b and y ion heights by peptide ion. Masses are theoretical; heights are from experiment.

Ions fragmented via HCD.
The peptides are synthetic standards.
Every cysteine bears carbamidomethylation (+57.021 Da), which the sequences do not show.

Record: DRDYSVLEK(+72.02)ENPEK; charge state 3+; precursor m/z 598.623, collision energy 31
147.11   239 <y1>
187.11   76 <y3^2>
194.08   5 <b3^2>
244.13   17 <y4^2>
276.16   158 <y2>
373.21   472 <y3>
408.71   13 <y6^2>
473.23   34 <y7^2>
487.25   215 <y4>
529.77   82 <y8^2>
550.23   122 <b4>
589.79   462 <b9^2>
616.29   478 <y5>
637.26   369 <b5>
704.35   43 <y11^2>
711.33   39 <b11^2>
736.33   999 <b6>
816.41   256 <y6>
849.41   237 <b7>
945.45   443 <y7>
978.45   107 <b8>
1058.54   150 <y8>
1178.57   14 <b9>
1307.61   12 <b10>
1421.65   9 <b11>

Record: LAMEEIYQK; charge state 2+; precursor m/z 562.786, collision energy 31
147.11   999 <y1>
185.13   568 <b2>
275.17   258 <y2>
316.17   80 <b3>
438.23   363 <y3>
445.21   160 <b4>
470.73   119 <y7^2>
551.32   127 <y4>
574.25   44 <b5>
680.36   161 <y5>
687.34   49 <b6>
809.40   400 <y6>
940.44   482 <y7>
1011.48   278 <y8>

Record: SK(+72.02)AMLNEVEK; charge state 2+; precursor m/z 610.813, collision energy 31
147.11   884 <y1>
276.16   263 <y2>
288.16   636 <b2>
375.22   114 <y3>
490.23   105 <b4>
504.27   109 <y4>
618.31   203 <y5>
717.36   41 <b6>
731.39   184 <y6>
846.40   42 <b7>
862.43   354 <y7>
933.47   999 <y8>

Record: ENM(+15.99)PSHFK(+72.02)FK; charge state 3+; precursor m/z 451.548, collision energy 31
147.11   641 <y1>
244.09   60 <b2>
247.65   9 <y3^2>
294.18   344 <y2>
321.19   157 <y4^2>
389.72   338 <y5^2>
391.13   35 <b3>
433.23   673 <y6^2>
481.76   999 <y7^2>
488.18   5 <b4>
494.30   297 <y3>
530.23   23 <b8^2>
555.28   112 <y8^2>
612.30   43 <y9^2>
641.37   346 <y4>
778.42   158 <y5>
865.46   239 <y6>
962.51   45 <y7>

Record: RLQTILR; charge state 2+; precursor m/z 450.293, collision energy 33
175.12   999 <y1>
270.19   27 <b2>
288.20   35 <y2>
306.70   16 <b5^2>
398.25   49 <b3>
401.29   36 <y3>
499.30   195 <b4>
502.33   62 <y4>
612.38   320 <b5>
630.39   197 <y5>
725.47   258 <b6>
743.48   250 <y6>

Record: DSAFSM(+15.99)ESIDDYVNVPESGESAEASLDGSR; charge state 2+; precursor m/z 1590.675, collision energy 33
319.17   452 <y3>
705.35   98 <y7>
1265.56   101 <y13>
1491.66   999 <y15>
1704.77   113 <y17>

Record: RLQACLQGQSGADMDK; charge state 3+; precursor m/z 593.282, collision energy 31
147.11   831 <y1>
199.63   48 <b3^2>
235.15   242 <b4^2>
262.14   323 <y2>
315.16   215 <b5^2>
371.71   73 <b6^2>
393.18   192 <y3>
398.25   179 <b3>
435.73   79 <b7^2>
464.25   156 <b8^2>
469.29   322 <b4>
508.21   200 <y4>
571.79   41 <b10^2>
579.24   78 <y5>
629.32   999 <b5>
636.27   289 <y6>
655.28   20 <y12^2>
723.30   672 <y7>
816.37   25 <b15^2>
851.36   85 <y8>
870.46   120 <b7>
908.38   408 <y9>
927.48   118 <b8>
1036.44   20 <y10>
1149.52   13 <y11>
1199.59   5 <b11>

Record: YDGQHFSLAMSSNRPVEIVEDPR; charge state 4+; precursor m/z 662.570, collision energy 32
136.59   1 <y2^2>
175.12   82 <y1>
272.17   542 <y2>
279.10   15 <b2>
308.16   10 <y5^2>
336.12   1 <b3>
374.66   4 <b6^2>
429.22   3 <y7^2>
464.18   14 <b4>
474.71   5 <b8^2>
516.24   29 <y4>
567.29   2 <y15^3>
601.24   12 <b5>
605.33   17 <y10^2>
615.31   26 <y5>
619.27   5 <b11^2>
662.35   999 <y11^2>
705.87   9 <y12^2>
728.39   3 <y6>
748.30   7 <b6>
749.39   44 <y13^2>
771.39   8 <y20^3>
797.86   2 <b14^2>
814.91   32 <y14^2>
850.43   11 <y15^2>
857.44   1 <y7>
895.92   16 <b16^2>
948.42   20 <b8>
950.48   7 <y17^2>
960.44   61 <b17^2>
1016.98   16 <b18^2>
1019.46   51 <b9>
1024.02   13 <y18^2>
1053.56   6 <y9>
1150.50   4 <b10>
1156.58   11 <y20^2>
1242.60   1 <y22^2>
1628.81   4 <y14>

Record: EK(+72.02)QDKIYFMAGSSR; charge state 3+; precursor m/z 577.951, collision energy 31
136.07   883 <Imm-Y>
175.12   274 <y1>
239.12   42 <y5^2>
262.15   56 <y2>
304.64   35 <y6^2>
330.17   16 <b2>
349.18   38 <y3>
351.18   47 <b5^2>
378.18   12 <y7^2>
406.20   599 <y4>
459.71   3 <y8^2>
477.24   999 <y5>
489.25   20 <b7^2>
516.25   2 <y9^2>
573.25   41 <b4>
608.28   683 <y6>
663.82   12 <b10^2>
692.33   20 <b11^2>
701.35   144 <b5>
755.35   374 <y7>
779.37   4 <b13^2>
814.43   233 <b6>
918.41   182 <y8>
977.49   75 <b7>
1031.50   15 <y9>
1124.56   61 <b8>

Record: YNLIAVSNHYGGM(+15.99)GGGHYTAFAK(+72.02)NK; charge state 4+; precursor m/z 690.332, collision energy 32
147.11   365 <y1>
231.14   71 <y3^2>
261.16   176 <y2>
278.11   999 <b2>
391.20   177 <b3>
426.23   7 <y7^2>
461.27   44 <y3>
504.28   72 <b4>
532.31   207 <y4>
575.32   169 <b5>
576.30   74 <y9^2>
616.81   15 <b11^2>
661.83   33 <y12^2>
670.30   489 <b19^3>
674.39   31 <b6>
679.38   63 <y5>
728.67   87 <y20^3>
747.35   117 <b14^2>
750.41   61 <y6>
752.35   473 <y21^3>
790.04   225 <y22^3>
792.37   298 <y15^2>
827.74   368 <y23^3>
833.39   53 <b23^3>
851.46   246 <y7>
873.90   235 <y16^2>
999.45   24 <y18^2>
1014.53   108 <y8>
1042.97   182 <y19^2>
1092.50   16 <y20^2>
1151.58   11 <y9>
1175.58   18 <b10>
1265.63   22 <y11>

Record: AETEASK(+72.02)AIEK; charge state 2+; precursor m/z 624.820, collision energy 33
147.11   202 <y1>
201.09   685 <b2>
276.16   180 <y2>
302.13   231 <b3>
374.22   18 <y6^2>
389.24   167 <y3>
409.73   20 <y7^2>
431.18   30 <b4>
460.28   242 <y4>
502.21   15 <b5>
524.78   29 <y9^2>
660.39   197 <y5>
747.42   600 <y6>
818.46   999 <y7>
947.50   374 <y8>
1048.55   604 <y9>

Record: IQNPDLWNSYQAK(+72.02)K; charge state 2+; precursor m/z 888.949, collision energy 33
147.11   266 <y1>
242.15   999 <b2>
347.23   314 <y2>
356.19   277 <b3>
418.27   257 <y3>
546.32   166 <y4>
568.27   44 <b5>
709.39   184 <y5>
711.36   109 <y11^2>
796.42   322 <y6>
910.46   541 <y7>
1096.54   561 <y8>
1209.63   283 <y9>
1324.65   159 <y10>
1421.71   861 <y11>
1535.75   313 <y12>